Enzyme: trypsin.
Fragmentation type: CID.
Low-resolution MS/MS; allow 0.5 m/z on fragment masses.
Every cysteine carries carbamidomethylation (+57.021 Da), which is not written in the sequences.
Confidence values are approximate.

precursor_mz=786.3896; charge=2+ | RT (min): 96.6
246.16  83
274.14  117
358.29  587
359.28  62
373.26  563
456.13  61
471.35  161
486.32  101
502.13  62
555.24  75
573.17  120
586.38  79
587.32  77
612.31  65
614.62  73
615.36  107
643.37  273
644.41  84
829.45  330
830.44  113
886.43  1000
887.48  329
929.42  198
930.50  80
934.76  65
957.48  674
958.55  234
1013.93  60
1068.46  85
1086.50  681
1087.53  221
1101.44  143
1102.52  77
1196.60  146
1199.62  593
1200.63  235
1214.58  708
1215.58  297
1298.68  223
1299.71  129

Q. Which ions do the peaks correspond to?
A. 886.43 is y(10) | 1214.58 is b(12) | 1086.50 is y(12) | 957.48 is y(11) | 1199.62 is y(13) | 358.29 is y(4) | 373.26 is b(3) | 829.45 is y(9) | 887.48 is y(10) isotope | 1215.58 is b(12) isotope | 643.37 is y(7) | 1200.63 is y(13) isotope | 958.55 is y(11) isotope | 1298.68 is y(14) | 1087.53 is y(12) isotope | 929.42 is b(9) | 471.35 is y(5) | 1196.60 is b(12)-H2O | 1101.44 is b(11) | 1299.71 is y(14) isotope | 274.14 is b(2) | 830.44 is y(9) isotope | 615.36 is b(5) | 486.32 is b(4) | 1068.46 is y(12)-H2O | 644.41 is y(7) isotope | 246.16 is a(2) | 930.50 is b(9) isotope | 586.38 is y(6) | 1102.52 is b(11) isotope | 359.28 is y(4) isotope

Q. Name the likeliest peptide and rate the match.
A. CLVIEAGGEGDLPGGK
Posterior probability: 99%

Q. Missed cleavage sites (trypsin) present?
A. None present.

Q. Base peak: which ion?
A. m/z 886.43: y(10), the last 10 residues (GGEGDLPGGK), charge 1+.

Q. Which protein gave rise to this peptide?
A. Uncharacterized protein (B9G79_08850, A0A1Z3NDB6, Bdellovibrio bacteriovorus), residues 463 to 478.

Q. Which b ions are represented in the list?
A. b2, b3, b4, b5, b9, b11 and b12.